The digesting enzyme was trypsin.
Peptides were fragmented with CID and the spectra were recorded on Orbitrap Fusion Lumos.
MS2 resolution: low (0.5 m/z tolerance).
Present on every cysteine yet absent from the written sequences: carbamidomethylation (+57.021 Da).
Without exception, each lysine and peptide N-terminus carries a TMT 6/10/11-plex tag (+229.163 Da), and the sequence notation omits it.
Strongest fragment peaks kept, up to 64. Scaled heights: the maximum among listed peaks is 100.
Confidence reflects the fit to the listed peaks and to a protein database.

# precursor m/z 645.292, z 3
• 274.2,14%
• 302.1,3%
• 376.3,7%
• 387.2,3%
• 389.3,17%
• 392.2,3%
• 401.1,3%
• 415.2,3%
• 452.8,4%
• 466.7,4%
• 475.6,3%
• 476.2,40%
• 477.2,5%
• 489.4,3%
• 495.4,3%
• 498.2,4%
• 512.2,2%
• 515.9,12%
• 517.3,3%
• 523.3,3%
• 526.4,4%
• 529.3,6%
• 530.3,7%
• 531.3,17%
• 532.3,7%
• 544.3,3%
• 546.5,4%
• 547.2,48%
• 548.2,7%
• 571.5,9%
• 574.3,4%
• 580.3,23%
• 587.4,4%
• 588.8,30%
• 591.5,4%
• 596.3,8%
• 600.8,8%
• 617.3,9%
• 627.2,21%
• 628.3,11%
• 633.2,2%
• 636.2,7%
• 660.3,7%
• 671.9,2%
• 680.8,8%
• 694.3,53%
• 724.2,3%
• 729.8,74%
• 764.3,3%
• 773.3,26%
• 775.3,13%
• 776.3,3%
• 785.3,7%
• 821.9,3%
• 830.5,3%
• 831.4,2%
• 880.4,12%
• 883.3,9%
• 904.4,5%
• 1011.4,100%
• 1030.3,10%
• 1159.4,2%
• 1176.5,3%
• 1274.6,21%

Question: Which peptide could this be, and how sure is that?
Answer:
  ELDS[Phospho]EFEDLASDVR	0.99

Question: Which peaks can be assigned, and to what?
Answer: 274.2 -> y2 +VR | 389.3 -> y3 +D | 476.2 -> y4 +S | 547.2 -> y5 +A | 660.3 -> y6 +L | 775.3 -> y7 +D | 904.4 -> y8 +E | 452.8 -> y8^2 | 526.4 -> y9^2 +F | 587.4 -> b3 +ELD | 883.3 -> b5 +S[Phospho]E | 1030.3 -> b6 +F | 515.9 -> b6^2 | 1159.4 -> b7 +E | 580.3 -> b7^2 | 1274.6 -> b8 +D | 694.3 -> b9^2 +L | 729.8 -> b10^2 +A | 773.3 -> b11^2 +S | 880.4 -> b13^2 +DV | 529.3 -> y5-H2O | 530.3 -> y5-NH3 | 785.3 -> b5-H3PO4 | 531.3 -> b7-H3PO4^2 | 571.5 -> b7-H2O^2 | 1176.5 -> b8-H3PO4 | 588.8 -> b8-H3PO4^2 | 680.8 -> b10-H3PO4^2 | 724.2 -> b11-H3PO4^2 | 477.2 -> y4 13C | 548.2 -> y5 13C | 776.3 -> y7 13C